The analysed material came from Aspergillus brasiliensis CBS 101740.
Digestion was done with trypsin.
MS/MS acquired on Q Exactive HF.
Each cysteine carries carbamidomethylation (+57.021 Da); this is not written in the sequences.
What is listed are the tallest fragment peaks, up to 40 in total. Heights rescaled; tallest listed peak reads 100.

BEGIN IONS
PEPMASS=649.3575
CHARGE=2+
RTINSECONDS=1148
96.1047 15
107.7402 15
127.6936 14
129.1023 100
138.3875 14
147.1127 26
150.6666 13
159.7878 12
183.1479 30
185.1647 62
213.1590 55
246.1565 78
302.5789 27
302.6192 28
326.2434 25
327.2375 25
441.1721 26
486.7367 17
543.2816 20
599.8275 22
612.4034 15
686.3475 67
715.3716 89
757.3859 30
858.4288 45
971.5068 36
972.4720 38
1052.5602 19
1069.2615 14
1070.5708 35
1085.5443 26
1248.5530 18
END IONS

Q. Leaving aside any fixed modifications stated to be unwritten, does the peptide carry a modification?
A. No, there is none to report.

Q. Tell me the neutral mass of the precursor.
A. Using (m/z − 1.00728) × 2, the mass is 1296.700 Da.

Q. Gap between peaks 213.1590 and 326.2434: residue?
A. Observed 113.0844, residue mass 113.0841, matched to leucine or isoleucine (L/I).

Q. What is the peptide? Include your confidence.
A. VLLEQPKEDAR
Conf.: 0.99

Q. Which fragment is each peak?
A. a2 185.1647, b2 213.1590, y2 246.1565, b3 326.2434, y8^2 486.7367, y9^2 543.2816, y10^2 599.8275, y6 715.3716, y8 972.4720, b9 1052.5602

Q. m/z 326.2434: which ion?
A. The identity of the m/z 326.2434 peak is b3: the first 3 residues (VLL), charge 1+.

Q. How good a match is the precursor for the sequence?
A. Theory gives m/z 649.3592; the error is then -2.6 ppm.

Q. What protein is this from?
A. Protein transport protein SEC23 (ASPBRDRAFT_118387, A0A1L9UTT4), residues 686 to 696.

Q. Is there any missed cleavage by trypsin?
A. 1; cleavage was missed after K7.